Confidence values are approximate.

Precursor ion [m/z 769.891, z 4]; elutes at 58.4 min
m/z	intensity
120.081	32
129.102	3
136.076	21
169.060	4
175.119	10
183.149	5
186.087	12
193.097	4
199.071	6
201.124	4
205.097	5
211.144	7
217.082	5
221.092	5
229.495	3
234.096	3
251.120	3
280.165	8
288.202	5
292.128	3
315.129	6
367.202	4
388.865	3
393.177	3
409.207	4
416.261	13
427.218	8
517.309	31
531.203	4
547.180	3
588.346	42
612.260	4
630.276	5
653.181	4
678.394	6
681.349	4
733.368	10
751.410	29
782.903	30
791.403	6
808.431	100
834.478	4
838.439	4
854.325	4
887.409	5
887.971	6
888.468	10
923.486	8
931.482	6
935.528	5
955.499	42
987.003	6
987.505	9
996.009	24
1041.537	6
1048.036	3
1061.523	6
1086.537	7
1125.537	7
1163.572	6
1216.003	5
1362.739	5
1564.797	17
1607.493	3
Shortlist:
1. GQESEVTGVKIHAEVPLSEMFGYATQLR (very high, 99%)
Elemental formula: C135H214N36O44S | Theoretical neutral mass: 3075.5335 Da | Matched intensity: 85% | From protein: Elongation factor G (fusA, P0A6N0) | Residues: 644-671 | Species: Escherichia coli
Peak assignments: 175.119 y1, 288.202 y2, 416.261 y3, 517.309 y4, 588.346 y5, 751.410 y6, 808.431 y7, 955.499 y8, 1086.537 y9, 186.087 b2, 315.129 b3, 531.203 b5, 630.276 b6, 887.409 b9, 733.368 b14(2+), 1564.797 b15, 782.903 b15(2+), 887.971 b17(2+), 931.482 b18(2+), 996.009 b19(2+), 1061.523 b20(2+), 1163.572 b22(2+), 367.202 y6-18(2+), 791.403 y7-17, 169.060 b2-17, 612.260 b6-18, 987.003 b19-18(2+), 183.149 internal-PL-28, 193.097 internal-GY-28, 199.071 internal-ES-18, 201.124 internal-VT, 205.097 internal-FG, 211.144 internal-PL, 217.082 internal-ES, 221.092 internal-GY, 292.128 internal-GYA, 393.177 internal-GYAT, 427.218 internal-PLSE, 120.081 Imm-F, 136.076 Imm-Y, 888.468 b17(2+)+i, 987.505 b19-18(2+)+i

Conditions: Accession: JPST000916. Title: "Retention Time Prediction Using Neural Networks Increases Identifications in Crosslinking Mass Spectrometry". Sample origin: Escherichia coli. Conditions of this sample: material: Fanconi anaemia monoubiquitin ligase complex; extract: SCX fractionation; fraction: SCX 17. Cleavage enzyme: trypsin. For these measurements the instrument was Q Exactive.